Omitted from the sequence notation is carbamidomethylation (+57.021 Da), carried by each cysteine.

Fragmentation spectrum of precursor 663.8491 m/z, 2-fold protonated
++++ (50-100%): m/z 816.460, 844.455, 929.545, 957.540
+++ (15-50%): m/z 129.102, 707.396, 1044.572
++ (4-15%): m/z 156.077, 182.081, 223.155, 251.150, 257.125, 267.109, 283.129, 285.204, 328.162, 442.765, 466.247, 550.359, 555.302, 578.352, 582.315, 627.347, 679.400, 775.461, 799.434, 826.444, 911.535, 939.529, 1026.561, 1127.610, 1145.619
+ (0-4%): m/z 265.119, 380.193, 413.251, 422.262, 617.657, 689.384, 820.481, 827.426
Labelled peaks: 182.08 [y1 +Y] | 283.13 [y2 +T] | 285.20 [b2 +RK] | 422.26 [b3 +H] | 578.35 [b5 +GV] | 707.40 [b6 +E] | 844.46 [b7 +H] | 957.54 [b8 +L] | 1044.57 [b9 +S] | 1145.62 [b10 +T] | 265.12 [y2-H2O] | 689.38 [b6-H2O] | 826.44 [b7-H2O] | 827.43 [b7-NH3] | 939.53 [b8-H2O] | 1026.56 [b9-H2O] | 1127.61 [b10-H2O] | 550.36 [a5] | 679.40 [a6] | 816.46 [a7] | 929.55 [a8] | 223.16 [int HL-CO] | 251.15 [int HL] | 267.11 [int EH] | 380.19 [int EHL]
Candidate sequences:
- RKHGVEHLSTY, 98%
Calculated monoisotopic mass: 1325.6840 Da
Species: Caenorhabditis elegans
Order not fixed by the main ion series: R1-K2, G4-V5

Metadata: Species of origin: Caenorhabditis elegans. Experimental condition: strain: syp-4::ha(ie29); gfp::cosa-1(meIs8); genotype: HA-tagged SYP-4, GFP-tagged COSA-1; material: meiotic nuclei from germline; time: young adult (48 hours after L1); medium: peptone-enriched nematode growth medium with E. coli OP50; treatment: bait: anti-HA antibody (SYP-4::HA); extract: anti-HA immunoprecipitation, in-gel digestion. Digestion protease: chymotrypsin.